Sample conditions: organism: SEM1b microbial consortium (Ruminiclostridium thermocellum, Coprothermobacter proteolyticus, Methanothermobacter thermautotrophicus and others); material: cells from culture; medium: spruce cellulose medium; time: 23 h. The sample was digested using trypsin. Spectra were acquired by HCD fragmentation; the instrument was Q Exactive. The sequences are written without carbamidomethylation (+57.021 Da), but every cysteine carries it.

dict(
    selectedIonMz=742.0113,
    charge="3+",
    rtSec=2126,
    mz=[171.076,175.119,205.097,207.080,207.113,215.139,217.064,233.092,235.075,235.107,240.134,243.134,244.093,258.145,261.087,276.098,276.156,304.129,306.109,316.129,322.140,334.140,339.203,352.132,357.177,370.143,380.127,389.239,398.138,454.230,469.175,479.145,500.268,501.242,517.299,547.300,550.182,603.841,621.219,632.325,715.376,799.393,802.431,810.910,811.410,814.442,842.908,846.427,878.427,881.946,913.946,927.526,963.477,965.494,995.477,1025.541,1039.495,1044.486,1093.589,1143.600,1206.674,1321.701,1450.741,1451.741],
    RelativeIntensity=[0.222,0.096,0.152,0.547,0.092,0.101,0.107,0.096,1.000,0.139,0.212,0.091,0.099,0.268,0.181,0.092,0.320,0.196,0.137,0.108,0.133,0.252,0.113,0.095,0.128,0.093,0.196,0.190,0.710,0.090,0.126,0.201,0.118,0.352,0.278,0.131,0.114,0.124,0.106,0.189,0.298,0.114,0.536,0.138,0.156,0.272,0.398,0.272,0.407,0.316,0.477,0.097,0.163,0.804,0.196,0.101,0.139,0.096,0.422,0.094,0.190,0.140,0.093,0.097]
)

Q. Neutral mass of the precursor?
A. First m/z − 1.00728, then × 3: 2223.012 Da.

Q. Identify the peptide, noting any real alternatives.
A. M(ox)SYAASM(ox)EDIKYGLDQLEK
How sure: 99%

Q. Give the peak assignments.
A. 171.076 b2-CH4SO | 207.080 a2 | 207.113 int(YA-CO) | 215.139 int(LE-CO) | 217.064 b2-H2O | 235.075 b2 | 235.107 int(YA) | 243.134 int(LE) | 244.093 int(DQ) | 258.145 y2-H2O | 276.156 y2 | 304.129 int(SYA-H2O) | 306.109 int(ASM(ox)) | 322.140 int(SYA) | 334.140 b3-CH4SO | 357.177 int(LDQ) | 370.143 a3 | 380.127 b3-H2O | 389.239 y3 | 398.138 b3 | 469.175 b4 | 479.145 int(SM(ox)ED) | 500.268 y4-NH3 | 517.299 y4 | 547.300 y9^2+ | 603.841 y10^2+ | 632.325 y5 | 799.393 y13^2+ | 802.431 y7 | 810.910 y14-CH4SO^2+ | 811.410 y14-CH4SO^2+ isotope | 842.908 y14^2+ | 846.427 y15-CH4SO^2+ | 878.427 y15^2+ | 881.946 y16-CH4SO^2+ | 913.946 y16^2+ | 963.477 y17-CH4SO^2+ | 965.494 y8 | 995.477 y17^2+ | 1093.589 y9 | 1206.674 y10 | 1321.701 y11 | 1450.741 y12 | 1451.741 y12 isotope

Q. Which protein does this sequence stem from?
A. Aminotransferase (COPRO5265_1194, B5Y9Q5, Coprothermobacter proteolyticus), residues 366 to 384.

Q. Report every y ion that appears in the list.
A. y2, y3, y4, y5, y7, y8, y9, y10, y11, y12, y13, y14, y15, y16 and y17.

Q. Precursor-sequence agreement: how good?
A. The m/z calculates to 742.0098, so the error is +2.0 ppm.